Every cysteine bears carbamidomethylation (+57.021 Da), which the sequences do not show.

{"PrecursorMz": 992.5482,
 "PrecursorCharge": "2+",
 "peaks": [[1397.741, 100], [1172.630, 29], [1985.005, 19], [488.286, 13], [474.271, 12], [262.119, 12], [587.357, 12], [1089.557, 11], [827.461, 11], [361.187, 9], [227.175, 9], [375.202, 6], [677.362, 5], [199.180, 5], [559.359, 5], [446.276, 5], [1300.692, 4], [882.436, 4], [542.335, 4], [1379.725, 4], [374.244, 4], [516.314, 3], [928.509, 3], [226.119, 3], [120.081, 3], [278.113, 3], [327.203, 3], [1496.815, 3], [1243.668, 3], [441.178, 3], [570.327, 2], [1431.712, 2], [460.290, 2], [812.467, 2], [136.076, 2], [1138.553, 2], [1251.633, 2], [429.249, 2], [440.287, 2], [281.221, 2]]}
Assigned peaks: 516.31: y5 | 827.46: y8 +PVD | 928.51: y9 +T | 1172.63: y11 +PF | 1243.67: y12 +A | 1300.69: y13 +G | 1397.74: y14 +P | 1496.82: y15 +V | 227.18: b2 +II | 374.24: b3 +F | 488.29: b4 +N | 587.36: b5 +V | 812.47: b8 +PGA | 1379.73: y14-H2O | 570.33: b5-NH3 | 199.18: a2 | 460.29: a4 | 559.36: a5 | 226.12: int(PGA) | 262.12: int(FN) | 361.19: int(FNV) | 375.20: int(IFN) | 474.27: int(IFNV) | 120.08: F immonium
Peptide matches:
* IIFNVPGAPFTPVDANALK | confident
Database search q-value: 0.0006

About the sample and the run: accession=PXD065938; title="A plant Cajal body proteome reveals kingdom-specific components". The sample was taken from Nicotiana benthamiana. Conditions of this sample: material: leaf nuclear fractions and isolated Cajal bodies; extract: fluorescence-activated sorted nuclei and particles, crosslink reversed; method: label-free, Orbitrap Exploris 480, top20 HCD; pooled peak list. Protease for the digest: trypsin. The software merged each recognised isotope cluster into one peak at charge 1.